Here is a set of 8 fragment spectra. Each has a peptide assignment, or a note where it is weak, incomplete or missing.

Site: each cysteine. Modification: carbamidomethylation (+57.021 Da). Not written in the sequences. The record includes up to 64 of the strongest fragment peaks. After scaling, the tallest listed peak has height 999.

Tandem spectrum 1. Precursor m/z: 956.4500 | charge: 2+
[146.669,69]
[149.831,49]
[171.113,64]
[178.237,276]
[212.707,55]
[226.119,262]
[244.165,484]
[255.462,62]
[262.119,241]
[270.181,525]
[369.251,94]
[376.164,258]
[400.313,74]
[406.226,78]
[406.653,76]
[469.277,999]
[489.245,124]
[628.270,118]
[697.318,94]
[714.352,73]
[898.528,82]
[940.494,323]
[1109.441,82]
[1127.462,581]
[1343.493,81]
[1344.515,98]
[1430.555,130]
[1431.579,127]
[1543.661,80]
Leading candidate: GLVVLSSEPGETDHN(+0.98)NDK [weak]; GLVVLSSEPGETDHNN(+0.98)DK [very weak]
The peaks do not settle the modification site.
Precursor neutral mass: 1910.885 Da
Fragment annotation (top candidate):
[146.669,69] <n/a>
[149.831,49] <n/a>
[171.113,64] <b2>
[178.237,276] <n/a>
[212.707,55] <n/a>
[226.119,262] <n/a>
[244.165,484] <n/a>
[255.462,62] <n/a>
[262.119,241] <n/a>
[270.181,525] <b3>
[369.251,94] <b4>
[376.164,258] <n/a>
[400.313,74] <n/a>
[406.226,78] <n/a>
[406.653,76] <n/a>
[469.277,999] <n/a>
[489.245,124] <n/a>
[628.270,118] <y5>
[697.318,94] <n/a>
[714.352,73] <n/a>
[898.528,82] <n/a>
[940.494,323] <n/a>
[1109.441,82] <n/a>
[1127.462,581] <y10>
[1343.493,81] <n/a>
[1344.515,98] <n/a>
[1430.555,130] <n/a>
[1431.579,127] <n/a>
[1543.661,80] <y14>

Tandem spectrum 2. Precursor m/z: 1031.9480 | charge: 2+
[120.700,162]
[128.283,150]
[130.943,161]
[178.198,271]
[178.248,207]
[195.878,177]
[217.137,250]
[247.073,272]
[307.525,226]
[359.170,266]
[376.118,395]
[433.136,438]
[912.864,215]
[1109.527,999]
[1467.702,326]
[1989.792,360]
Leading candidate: (+27.99)-SMEGYPFNPCLTEAQYK [very weak]
Precursor neutral mass: 2061.881 Da
Fragment annotation:
[120.700,162] <n/a>
[128.283,150] <n/a>
[130.943,161] <n/a>
[178.198,271] <n/a>
[178.248,207] <n/a>
[195.878,177] <n/a>
[217.137,250] <n/a>
[247.073,272] <b2>
[307.525,226] <n/a>
[359.170,266] <int PFN>
[376.118,395] <b3>
[433.136,438] <b4>
[912.864,215] <n/a>
[1109.527,999] <y9>
[1467.702,326] <y12>
[1989.792,360] <n/a>

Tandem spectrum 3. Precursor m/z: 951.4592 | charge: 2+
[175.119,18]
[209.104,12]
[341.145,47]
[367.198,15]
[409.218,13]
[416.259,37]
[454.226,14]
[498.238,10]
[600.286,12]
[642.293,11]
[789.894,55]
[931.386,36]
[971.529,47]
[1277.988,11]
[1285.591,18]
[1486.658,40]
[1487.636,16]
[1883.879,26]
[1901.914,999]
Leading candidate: HADIYPPDAQLQDIQR with a sodium ion in place of a proton (+21.982 Da) (unlocalised) [weak]
Precursor neutral mass: 1900.904 Da
Fragment annotation:
[175.119,18] <y1>
[209.104,12] <b2>
[341.145,47] <n/a>
[367.198,15] <n/a>
[409.218,13] <n/a>
[416.259,37] <y3>
[454.226,14] <n/a>
[498.238,10] <n/a>
[600.286,12] <b5>
[642.293,11] <n/a>
[789.894,55] <y13^2+>
[931.386,36] <b8>
[971.529,47] <y8>
[1277.988,11] <n/a>
[1285.591,18] <y11-NH3>
[1486.658,40] <b13>
[1487.636,16] <n/a>
[1883.879,26] <n/a>
[1901.914,999] <parent>

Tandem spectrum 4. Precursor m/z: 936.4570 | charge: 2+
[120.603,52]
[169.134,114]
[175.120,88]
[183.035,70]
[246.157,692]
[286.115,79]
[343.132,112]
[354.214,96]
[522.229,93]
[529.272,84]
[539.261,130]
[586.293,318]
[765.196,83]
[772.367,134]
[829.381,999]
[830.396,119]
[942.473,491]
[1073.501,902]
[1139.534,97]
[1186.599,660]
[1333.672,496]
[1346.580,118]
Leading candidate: (+43.01)-NQGPVFLMIGGEGPADAR [strong]
Chemical formula: C80H126N24O26S
Precursor neutral mass: 1870.899 Da
Residues the ladder does not order: N1-Q2, P4-V5, G11-E12, P14-D16
Fragment annotation:
[120.603,52] <n/a>
[169.134,114] <n/a>
[175.120,88] <y1>
[183.035,70] <n/a>
[246.157,692] <y2>
[286.115,79] <b2>
[343.132,112] <b3>
[354.214,96] <n/a>
[522.229,93] <b5-NH3>
[529.272,84] <y5>
[539.261,130] <b5>
[586.293,318] <y6>
[765.196,83] <n/a>
[772.367,134] <y8>
[829.381,999] <y9>
[830.396,119] <n/a>
[942.473,491] <y10>
[1073.501,902] <y11>
[1139.534,97] <n/a>
[1186.599,660] <y12>
[1333.672,496] <y13>
[1346.580,118] <n/a>

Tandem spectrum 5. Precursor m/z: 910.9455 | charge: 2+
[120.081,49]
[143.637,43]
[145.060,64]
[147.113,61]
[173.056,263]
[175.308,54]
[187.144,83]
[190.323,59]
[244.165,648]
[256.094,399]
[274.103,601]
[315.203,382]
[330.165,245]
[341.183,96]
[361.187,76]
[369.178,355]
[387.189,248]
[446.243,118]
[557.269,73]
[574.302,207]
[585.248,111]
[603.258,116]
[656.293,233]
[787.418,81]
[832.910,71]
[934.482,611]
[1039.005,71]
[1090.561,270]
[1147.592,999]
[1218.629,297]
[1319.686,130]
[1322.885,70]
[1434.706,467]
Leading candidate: (+43.01)-ETIDTAGGVFNVQMAPK [strong]
Chemical formula: C78H125N21O27S
Species: Trichoplusia ni
Precursor neutral mass: 1819.876 Da
Residues the ladder does not order: G8-V9, N11-V12
Fragment annotation:
[120.081,49] <imm. F>
[143.637,43] <n/a>
[145.060,64] <a1>
[147.113,61] <y1>
[173.056,263] <b1>
[175.308,54] <n/a>
[187.144,83] <n/a>
[190.323,59] <n/a>
[244.165,648] <y2>
[256.094,399] <b2-H2O>
[274.103,601] <b2>
[315.203,382] <y3>
[330.165,245] <int TID>
[341.183,96] <n/a>
[361.187,76] <int VFN>
[369.178,355] <b3-H2O>
[387.189,248] <b3>
[446.243,118] <y4>
[557.269,73] <y5-NH3>
[574.302,207] <y5>
[585.248,111] <b5-H2O>
[603.258,116] <b5>
[656.293,233] <b6-H2O>
[787.418,81] <y7>
[832.910,71] <n/a>
[934.482,611] <y8>
[1039.005,71] <n/a>
[1090.561,270] <y10>
[1147.592,999] <y11>
[1218.629,297] <y12>
[1319.686,130] <y13>
[1322.885,70] <n/a>
[1434.706,467] <y14>

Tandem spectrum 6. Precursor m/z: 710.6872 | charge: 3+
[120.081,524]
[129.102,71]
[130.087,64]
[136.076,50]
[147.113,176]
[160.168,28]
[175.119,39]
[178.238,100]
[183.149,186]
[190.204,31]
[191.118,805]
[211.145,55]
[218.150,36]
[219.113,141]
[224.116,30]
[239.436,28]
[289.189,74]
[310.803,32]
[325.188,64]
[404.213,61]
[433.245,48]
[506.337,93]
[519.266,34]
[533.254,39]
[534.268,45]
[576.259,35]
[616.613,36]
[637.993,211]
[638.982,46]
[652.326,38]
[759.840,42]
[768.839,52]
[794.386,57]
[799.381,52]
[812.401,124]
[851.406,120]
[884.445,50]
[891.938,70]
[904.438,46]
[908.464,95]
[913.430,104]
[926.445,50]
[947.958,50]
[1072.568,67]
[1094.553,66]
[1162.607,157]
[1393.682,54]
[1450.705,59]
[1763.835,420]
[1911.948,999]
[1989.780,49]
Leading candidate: AFPINHGPTTPDTLLEDAAK with a sodium ion in place of a proton (+21.982 Da); the site is not settled [strong]
Species: Trichoplusia ni
Precursor neutral mass: 2129.040 Da
Fragment annotation:
[120.081,524] <imm. F>
[129.102,71] <y1-H2O>
[130.087,64] <y1-NH3>
[136.076,50] <n/a>
[147.113,176] <y1>
[160.168,28] <n/a>
[175.119,39] <n/a>
[178.238,100] <n/a>
[183.149,186] <int PI-CO>
[190.204,31] <n/a>
[191.118,805] <a2>
[211.145,55] <int PI>
[218.150,36] <y2>
[219.113,141] <b2>
[224.116,30] <n/a>
[239.436,28] <n/a>
[289.189,74] <y3>
[310.803,32] <n/a>
[325.188,64] <int PIN>
[404.213,61] <y4>
[433.245,48] <n/a>
[506.337,93] <n/a>
[519.266,34] <int PINHG>
[533.254,39] <y5>
[534.268,45] <n/a>
[576.259,35] <n/a>
[616.613,36] <n/a>
[637.993,211] <n/a>
[638.982,46] <n/a>
[652.326,38] <n/a>
[759.840,42] <n/a>
[768.839,52] <n/a>
[794.386,57] <y15^2+>
[799.381,52] <n/a>
[812.401,124] <n/a>
[851.406,120] <y16^2+>
[884.445,50] <n/a>
[891.938,70] <n/a>
[904.438,46] <n/a>
[908.464,95] <n/a>
[913.430,104] <n/a>
[926.445,50] <n/a>
[947.958,50] <b18-H2O^2+>
[1072.568,67] <n/a>
[1094.553,66] <n/a>
[1162.607,157] <n/a>
[1393.682,54] <y13>
[1450.705,59] <y14>
[1763.835,420] <n/a>
[1911.948,999] <y18>
[1989.780,49] <n/a>

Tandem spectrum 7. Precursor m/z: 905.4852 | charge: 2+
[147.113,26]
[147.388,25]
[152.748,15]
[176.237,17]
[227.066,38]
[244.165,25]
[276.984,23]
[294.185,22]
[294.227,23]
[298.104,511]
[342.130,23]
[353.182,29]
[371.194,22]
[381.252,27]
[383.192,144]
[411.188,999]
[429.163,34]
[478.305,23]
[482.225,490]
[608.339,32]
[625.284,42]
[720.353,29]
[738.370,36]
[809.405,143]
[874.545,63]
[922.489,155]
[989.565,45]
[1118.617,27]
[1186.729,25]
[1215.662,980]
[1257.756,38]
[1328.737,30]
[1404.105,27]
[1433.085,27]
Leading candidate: EN(-17.03)ALALPEDSPVLAIFK [moderate]
Precursor neutral mass: 1808.956 Da
Fragment annotation:
[147.113,26] <y1>
[147.388,25] <n/a>
[152.748,15] <n/a>
[176.237,17] <n/a>
[227.066,38] <b2>
[244.165,25] <n/a>
[276.984,23] <n/a>
[294.185,22] <y2>
[294.227,23] <n/a>
[298.104,511] <b3>
[342.130,23] <int PED>
[353.182,29] <int N(-17.03)ALA>
[371.194,22] <n/a>
[381.252,27] <int PVLA>
[383.192,144] <a4>
[411.188,999] <b4>
[429.163,34] <int PEDS>
[478.305,23] <y4>
[482.225,490] <b5>
[608.339,32] <y11^2+>
[625.284,42] <int PEDSPV>
[720.353,29] <n/a>
[738.370,36] <n/a>
[809.405,143] <n/a>
[874.545,63] <y8>
[922.489,155] <n/a>
[989.565,45] <y9>
[1118.617,27] <y10>
[1186.729,25] <n/a>
[1215.662,980] <y11>
[1257.756,38] <n/a>
[1328.737,30] <y12>
[1404.105,27] <n/a>
[1433.085,27] <n/a>

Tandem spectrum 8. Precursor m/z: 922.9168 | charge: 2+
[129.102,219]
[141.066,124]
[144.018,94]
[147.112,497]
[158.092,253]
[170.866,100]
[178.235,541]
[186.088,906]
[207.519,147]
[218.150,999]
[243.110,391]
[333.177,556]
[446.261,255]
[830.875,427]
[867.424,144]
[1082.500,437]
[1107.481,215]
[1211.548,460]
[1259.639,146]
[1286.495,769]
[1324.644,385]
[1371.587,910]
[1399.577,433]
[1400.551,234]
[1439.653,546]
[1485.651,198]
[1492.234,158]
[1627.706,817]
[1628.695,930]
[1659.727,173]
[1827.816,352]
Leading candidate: NAGYDIESENNGIIDAK, carrying a sodium ion in place of a proton (+21.982 Da) at an undetermined site [strong]
Species: Trichoplusia ni
Precursor neutral mass: 1843.819 Da
Fragment annotation:
[129.102,219] <y1-H2O>
[141.066,124] <n/a>
[144.018,94] <n/a>
[147.112,497] <y1>
[158.092,253] <a2>
[170.866,100] <n/a>
[178.235,541] <n/a>
[186.088,906] <b2>
[207.519,147] <n/a>
[218.150,999] <y2>
[243.110,391] <b3>
[333.177,556] <y3>
[446.261,255] <y4>
[830.875,427] <n/a>
[867.424,144] <n/a>
[1082.500,437] <y10>
[1107.481,215] <n/a>
[1211.548,460] <y11>
[1259.639,146] <n/a>
[1286.495,769] <b12>
[1324.644,385] <y12>
[1371.587,910] <a13>
[1399.577,433] <b13>
[1400.551,234] <n/a>
[1439.653,546] <y13>
[1485.651,198] <n/a>
[1492.234,158] <n/a>
[1627.706,817] <b15>
[1628.695,930] <n/a>
[1659.727,173] <y15>
[1827.816,352] <n/a>

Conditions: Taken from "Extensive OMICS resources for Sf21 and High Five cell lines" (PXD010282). Species in the dataset: Spodoptera frugiperda and Trichoplusia ni. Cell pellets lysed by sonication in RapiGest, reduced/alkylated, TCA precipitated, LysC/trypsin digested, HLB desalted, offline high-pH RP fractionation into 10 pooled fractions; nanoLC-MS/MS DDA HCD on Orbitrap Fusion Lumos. The protein sample was treated with trypsin for digestion. Note that fragments of known charge are reported as if singly charged.